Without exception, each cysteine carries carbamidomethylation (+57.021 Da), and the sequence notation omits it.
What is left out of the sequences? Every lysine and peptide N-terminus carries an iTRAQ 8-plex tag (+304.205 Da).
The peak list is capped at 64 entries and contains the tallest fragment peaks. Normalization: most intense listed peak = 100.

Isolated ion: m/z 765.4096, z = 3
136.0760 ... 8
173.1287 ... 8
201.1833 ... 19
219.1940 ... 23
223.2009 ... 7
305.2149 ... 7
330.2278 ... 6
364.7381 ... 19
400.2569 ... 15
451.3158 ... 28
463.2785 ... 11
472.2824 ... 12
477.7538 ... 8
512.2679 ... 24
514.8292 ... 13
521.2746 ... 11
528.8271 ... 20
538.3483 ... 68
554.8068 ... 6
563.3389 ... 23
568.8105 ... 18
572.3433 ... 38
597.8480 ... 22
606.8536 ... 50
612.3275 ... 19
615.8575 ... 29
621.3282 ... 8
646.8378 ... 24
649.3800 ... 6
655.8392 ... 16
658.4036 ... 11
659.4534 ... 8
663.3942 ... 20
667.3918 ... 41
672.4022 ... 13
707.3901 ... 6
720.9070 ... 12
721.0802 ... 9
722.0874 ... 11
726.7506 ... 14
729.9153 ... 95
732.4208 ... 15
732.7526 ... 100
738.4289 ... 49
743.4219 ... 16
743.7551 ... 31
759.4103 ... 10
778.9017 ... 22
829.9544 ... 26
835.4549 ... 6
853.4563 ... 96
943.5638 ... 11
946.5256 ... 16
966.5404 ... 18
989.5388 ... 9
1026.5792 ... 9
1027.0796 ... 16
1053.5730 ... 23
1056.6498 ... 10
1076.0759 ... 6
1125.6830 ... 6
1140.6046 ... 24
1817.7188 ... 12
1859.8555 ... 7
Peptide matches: {"RVVS[Phospho]AGSLSSLDAESK": "99%"}
Chemical formula: C80[13C]14H165N26[15N]2O35P; Theoretical neutral mass: 2293.2140 Da; Residues the ladder does not order: R1-V3, S4-G6
Assigned peaks:
| m/z | ion |
|---|---|
| 305.2149 | intact tag |
| 330.2278 | b3++ |
| 364.7381 | b4-H3PO4++ |
| 400.2569 | b5-H3PO4++ |
| 451.3158 | y1+ |
| 472.2824 | b7-H3PO4++ |
| 477.7538 | b6++ |
| 512.2679 | b7-H2O++ |
| 521.2746 | b7++ |
| 528.8271 | b8-H3PO4++ |
| 538.3483 | y2+ |
| 568.8105 | b8-H2O++ |
| 572.3433 | b9-H3PO4++ |
| 612.3275 | b9-H2O++ |
| 615.8575 | b10-H3PO4++ |
| 621.3282 | b9++ |
| 649.3800 | y3-H2O+ |
| 655.8392 | b10-H2O++ |
| 659.4534 | b3+ |
| 667.3918 | y3+ |
| 672.4022 | b11-H3PO4++ |
| 729.9153 | b12-H3PO4++ |
| 732.7526 | parent-H3PO4+++ |
| 738.4289 | y4+ |
| 759.4103 | parent-H2O+++ |
| 778.9017 | b12++ |
| 829.9544 | b14-H3PO4++ |
| 835.4549 | y5-H2O+ |
| 853.4563 | y5+ |
| 943.5638 | b7-H3PO4+ |
| 966.5404 | y6+ |
| 1053.5730 | y7+ |
| 1056.6498 | b8-H3PO4+ |
| 1140.6046 | y8+ |

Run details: The sample was sourced from Phaeodactylum tricornutum. Spectra from LTQ Orbitrap Velos.